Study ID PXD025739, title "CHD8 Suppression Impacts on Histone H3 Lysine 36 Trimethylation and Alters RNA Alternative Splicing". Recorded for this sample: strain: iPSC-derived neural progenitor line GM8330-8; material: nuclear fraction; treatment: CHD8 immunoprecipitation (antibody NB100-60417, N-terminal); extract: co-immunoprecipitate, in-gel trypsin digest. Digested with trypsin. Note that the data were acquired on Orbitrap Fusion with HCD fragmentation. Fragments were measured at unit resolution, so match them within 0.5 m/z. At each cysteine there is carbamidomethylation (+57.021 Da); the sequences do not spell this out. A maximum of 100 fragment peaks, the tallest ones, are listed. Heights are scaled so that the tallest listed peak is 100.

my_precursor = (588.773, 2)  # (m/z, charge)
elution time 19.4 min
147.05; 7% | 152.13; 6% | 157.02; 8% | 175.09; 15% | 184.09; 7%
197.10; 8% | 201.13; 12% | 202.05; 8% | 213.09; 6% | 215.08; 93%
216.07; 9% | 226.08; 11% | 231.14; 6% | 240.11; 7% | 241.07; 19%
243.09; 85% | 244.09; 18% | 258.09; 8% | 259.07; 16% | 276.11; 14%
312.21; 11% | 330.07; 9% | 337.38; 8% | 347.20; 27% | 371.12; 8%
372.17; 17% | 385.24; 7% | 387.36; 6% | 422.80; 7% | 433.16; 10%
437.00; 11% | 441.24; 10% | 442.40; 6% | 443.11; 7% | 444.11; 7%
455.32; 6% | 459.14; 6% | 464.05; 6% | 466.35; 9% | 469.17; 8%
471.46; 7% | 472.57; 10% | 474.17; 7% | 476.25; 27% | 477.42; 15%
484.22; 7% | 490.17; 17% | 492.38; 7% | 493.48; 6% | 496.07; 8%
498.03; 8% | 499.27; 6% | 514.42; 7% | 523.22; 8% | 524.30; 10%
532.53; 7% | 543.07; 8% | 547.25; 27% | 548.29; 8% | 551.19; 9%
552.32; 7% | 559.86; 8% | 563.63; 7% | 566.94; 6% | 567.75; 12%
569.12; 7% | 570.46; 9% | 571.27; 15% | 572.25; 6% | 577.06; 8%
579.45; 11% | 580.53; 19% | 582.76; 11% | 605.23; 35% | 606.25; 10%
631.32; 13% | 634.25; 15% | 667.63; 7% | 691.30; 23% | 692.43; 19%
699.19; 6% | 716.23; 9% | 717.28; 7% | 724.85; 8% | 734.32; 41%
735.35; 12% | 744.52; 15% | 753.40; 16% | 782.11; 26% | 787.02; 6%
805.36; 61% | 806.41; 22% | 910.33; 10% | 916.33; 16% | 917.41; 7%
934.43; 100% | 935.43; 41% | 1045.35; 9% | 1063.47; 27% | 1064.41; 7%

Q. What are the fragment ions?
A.
175.09	y1
276.11	y2
347.20	y3
476.25	y4
605.23	y5
734.32	y6
805.36	y7
934.43	y8
1063.47	y9
243.09	b2
372.17	b3
443.11	b4
572.25	b5
157.02	y1-H2O
258.09	y2-H2O
215.08	a2
606.25	y5 13C
735.35	y6 13C
806.41	y7 13C
935.43	y8 13C
1064.41	y9 13C

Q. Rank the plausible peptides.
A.
#1 LEEAEEEATR [almost certain]

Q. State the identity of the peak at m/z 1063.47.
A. Assignment for m/z 1063.47: y9, i.e. the last 9 residues (EEAEEEATR), charge 1+.

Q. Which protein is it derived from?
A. Myosin-10 (MYH10, P35580), residues 1886 to 1895.

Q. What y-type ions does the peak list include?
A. y1, y2, y3, y4, y5, y6, y7, y8 and y9.